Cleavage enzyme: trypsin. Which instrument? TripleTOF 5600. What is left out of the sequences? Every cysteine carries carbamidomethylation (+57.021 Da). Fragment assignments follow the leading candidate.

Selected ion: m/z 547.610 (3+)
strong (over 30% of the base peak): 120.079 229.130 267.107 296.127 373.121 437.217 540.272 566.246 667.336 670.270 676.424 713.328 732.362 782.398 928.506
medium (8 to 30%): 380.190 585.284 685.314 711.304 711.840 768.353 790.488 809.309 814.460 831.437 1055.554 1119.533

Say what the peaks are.
732.362 → y6
831.437 → y7 +V
928.506 → y8 +P
267.107 → b2 +HE
380.190 → b3 +I
437.217 → b4 +G
566.246 → b5 +E
713.328 → b6 +F
120.079 → immonium F

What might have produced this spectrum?
1) HEIGEFPVFFFGSK: 99%

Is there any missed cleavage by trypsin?
Zero.

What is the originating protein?
Histone-lysine N-methyltransferase NSD2 (NSD2, O96028), residues 913 to 926.

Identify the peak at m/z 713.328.
m/z 713.328: b6, the first 6 residues (HEIGEF), charge 1+.

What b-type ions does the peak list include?
b2, b3, b4, b5 and b6.